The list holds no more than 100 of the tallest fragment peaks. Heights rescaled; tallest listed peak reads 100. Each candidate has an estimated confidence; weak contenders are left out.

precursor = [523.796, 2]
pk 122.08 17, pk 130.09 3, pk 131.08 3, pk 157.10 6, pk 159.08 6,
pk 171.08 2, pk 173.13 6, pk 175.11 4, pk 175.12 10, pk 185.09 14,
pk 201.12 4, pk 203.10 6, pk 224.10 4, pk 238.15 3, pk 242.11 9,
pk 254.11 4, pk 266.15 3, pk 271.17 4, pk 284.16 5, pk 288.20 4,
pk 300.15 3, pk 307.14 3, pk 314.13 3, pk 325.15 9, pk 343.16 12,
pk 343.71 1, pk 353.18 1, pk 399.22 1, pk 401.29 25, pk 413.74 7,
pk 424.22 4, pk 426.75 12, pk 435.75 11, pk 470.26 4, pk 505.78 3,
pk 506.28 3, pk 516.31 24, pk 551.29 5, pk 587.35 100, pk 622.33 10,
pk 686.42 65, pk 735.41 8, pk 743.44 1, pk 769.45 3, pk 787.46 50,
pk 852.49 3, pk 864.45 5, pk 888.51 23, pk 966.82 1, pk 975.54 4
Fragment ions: 175.12 is y1 +R; 288.20 is y2 +I; 401.29 is y3 +I; 516.31 is y4 +D; 587.35 is y5 +A; 686.42 is y6 +V; 343.71 is y6++; 787.46 is y7 +T; 888.51 is y8 +T; 975.54 is y9 +S; 159.08 is b2 +AS; 271.17 is y2-NH3; 769.45 is y7-H2O; 435.75 is y8-H2O++; 242.11 is b3-H2O; 343.16 is b4-H2O; 131.08 is a2; 173.13 is internal TV-CO; 175.11 is internal TT-CO; 185.09 is internal TT-H2O; 201.12 is internal TV; 203.10 is internal TT; 300.15 is internal ADI; 399.22 is internal VADI
Call: ASTTVADIIR
Match confidence: very strong
Modifications: none
Elemental formula: C44H79N13O16
Intensity explained: 75%
Bonds covered: 9 of 9
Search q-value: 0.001
Organism: Spironucleus salmonicida
Neutral mass: 1045.577 Da

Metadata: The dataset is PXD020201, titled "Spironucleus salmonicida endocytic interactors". Sample source (organism): Spironucleus salmonicida. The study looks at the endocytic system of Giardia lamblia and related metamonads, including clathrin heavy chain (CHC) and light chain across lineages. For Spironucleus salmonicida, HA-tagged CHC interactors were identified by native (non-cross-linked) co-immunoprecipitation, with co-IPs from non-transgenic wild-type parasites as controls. Recorded for this sample: extract: native anti-HA co-immunoprecipitation eluate. The peptides result from digestion with trypsin. Instrument = Orbitrap Fusion Lumos.